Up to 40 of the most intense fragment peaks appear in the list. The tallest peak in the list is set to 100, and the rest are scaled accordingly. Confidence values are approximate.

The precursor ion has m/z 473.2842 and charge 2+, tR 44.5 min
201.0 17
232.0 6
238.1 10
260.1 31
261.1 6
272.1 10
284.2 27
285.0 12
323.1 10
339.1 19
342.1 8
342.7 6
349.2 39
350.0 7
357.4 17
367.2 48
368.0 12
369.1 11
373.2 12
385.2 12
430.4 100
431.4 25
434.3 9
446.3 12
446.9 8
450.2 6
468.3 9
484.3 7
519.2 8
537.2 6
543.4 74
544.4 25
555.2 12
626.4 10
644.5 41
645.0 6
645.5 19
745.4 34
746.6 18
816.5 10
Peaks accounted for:
| m/z | ion |
|---|---|
| 260.1 | y2 |
| 373.2 | y3 |
| 430.4 | y4 |
| 543.4 | y5 |
| 272.1 | y5^2+ |
| 644.5 | y6 |
| 745.4 | y7 |
| 816.5 | y8 |
| 201.0 | b2 |
| 626.4 | y6-18 |
| 284.2 | b3-18 |
| 385.2 | b4-18 |
| 555.2 | b6-18 |
| 431.4 | y4 13C |
| 544.4 | y5 13C |
| 746.6 | y7 13C |
Possible sequences:
#1 EATTIGLIK - almost certain
Modified residues: none
Chemical formula: C42H76N10O14
Calculated mass: 944.5542 Da
Explained intensity: 60%
Backbone bonds with an ion: 7 of 8
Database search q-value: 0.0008
Neutral mass: 944.554 Da
Cleavage: one end was not made by the enzyme

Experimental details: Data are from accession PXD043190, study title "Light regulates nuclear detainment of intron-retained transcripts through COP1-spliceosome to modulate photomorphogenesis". The biological material was derived from Arabidopsis thaliana. Sample details: genotype: DCS6 overexpression (YFP tag); treatment: immunoprecipitation bait DCS6 (YFP tag). Digestion enzyme: trypsin. Precursors were fragmented using HCD; instrument: Orbitrap Fusion. Fragment m/z values are accurate only to about 0.5.